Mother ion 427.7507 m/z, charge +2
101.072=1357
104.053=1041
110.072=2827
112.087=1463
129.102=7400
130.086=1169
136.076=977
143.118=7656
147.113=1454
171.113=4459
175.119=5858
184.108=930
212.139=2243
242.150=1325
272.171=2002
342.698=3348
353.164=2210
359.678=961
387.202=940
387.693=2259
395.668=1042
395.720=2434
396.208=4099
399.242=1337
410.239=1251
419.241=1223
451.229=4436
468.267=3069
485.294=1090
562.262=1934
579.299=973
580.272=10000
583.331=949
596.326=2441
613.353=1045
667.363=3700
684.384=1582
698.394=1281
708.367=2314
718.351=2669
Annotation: {"175.12": "y_1 +R", "272.17": "y_2 +P", "485.29": "y_4 +GR", "613.35": "y_5 +Q", "684.38": "y_6 +A", "342.70": "y_6++", "399.24": "y_7++ +L", "171.11": "b_2 +GL", "242.15": "b_3 +A", "583.33": "b_6 +QGR", "468.27": "y_4-NH3", "596.33": "y_5-NH3", "667.36": "y_6-NH3", "143.12": "a_2", "419.24": "precursor-NH3++", "101.07": "immonium Q", "112.09": "immonium R-NH3"}
Best candidate: GLAQGRPR
ID confidence: 99%
Modifications: none
Molecular formula: C35H63N15O10
Cleavages seen: 6 of 7
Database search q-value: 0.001
From protein: Myosin IF (Myo1f, Q8CG29)
Species: Mus musculus
Observed mass: 853.487 Da
Order not fixed by the main ion series: G5-R6

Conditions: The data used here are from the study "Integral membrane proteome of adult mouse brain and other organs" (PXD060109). Material from Mus musculus was analysed. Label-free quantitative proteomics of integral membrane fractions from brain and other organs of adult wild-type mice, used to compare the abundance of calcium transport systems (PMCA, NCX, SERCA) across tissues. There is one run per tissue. Sample conditions: genotype: wild type; material: spleen; extract: integral membrane fraction (carbonate-extracted); time: adult. Proteolysis: trypsin.